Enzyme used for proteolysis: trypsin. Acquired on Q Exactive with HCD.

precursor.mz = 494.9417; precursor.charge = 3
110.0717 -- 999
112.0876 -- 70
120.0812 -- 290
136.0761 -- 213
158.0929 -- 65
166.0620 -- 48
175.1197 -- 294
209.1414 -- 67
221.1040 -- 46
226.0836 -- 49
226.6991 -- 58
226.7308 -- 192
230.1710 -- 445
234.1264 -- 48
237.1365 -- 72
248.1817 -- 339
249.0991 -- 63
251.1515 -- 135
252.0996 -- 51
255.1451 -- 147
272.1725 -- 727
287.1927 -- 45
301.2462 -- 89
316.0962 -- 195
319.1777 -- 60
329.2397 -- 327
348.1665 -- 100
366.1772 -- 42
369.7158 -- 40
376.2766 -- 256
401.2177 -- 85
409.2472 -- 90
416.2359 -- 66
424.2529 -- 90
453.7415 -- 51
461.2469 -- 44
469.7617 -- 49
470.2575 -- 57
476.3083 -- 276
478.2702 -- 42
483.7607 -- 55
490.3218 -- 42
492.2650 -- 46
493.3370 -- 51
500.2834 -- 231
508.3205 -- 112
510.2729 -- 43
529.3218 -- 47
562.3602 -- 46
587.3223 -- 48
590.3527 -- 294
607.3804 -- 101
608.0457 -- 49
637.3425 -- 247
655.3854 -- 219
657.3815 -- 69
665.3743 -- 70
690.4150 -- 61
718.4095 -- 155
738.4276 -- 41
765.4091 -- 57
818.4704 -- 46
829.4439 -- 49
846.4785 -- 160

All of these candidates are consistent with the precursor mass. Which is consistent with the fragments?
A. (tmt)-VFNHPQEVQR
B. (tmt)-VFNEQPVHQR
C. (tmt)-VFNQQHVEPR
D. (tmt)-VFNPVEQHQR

Candidate C. b and y ions matched in the spectrum: 4 for A, 4 for B, 13 for C and 4 for D.

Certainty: near certain, 99%
Labelled peaks:
175.1197: y1
272.1725: y2
401.2177: y3
500.2834: y4
637.3425: y5
319.1777: y5^2
765.4091: y6
329.2397: b1
476.3083: b2
590.3527: b3
718.4095: b4
846.4785: b5
492.2650: b6^2
158.0929: y1-17
255.1451: y2-17
829.4439: b5-17
483.7607: b6-17^2
301.2462: a1
562.3602: a3
690.4150: a4
818.4704: a5
209.1414: int(HV-28)
237.1365: int(HV)
348.1665: int(HVE-18)
366.1772: int(HVE)
110.0717: imm H
112.0876: imm R-17
120.0812: imm F
230.1710: tag ion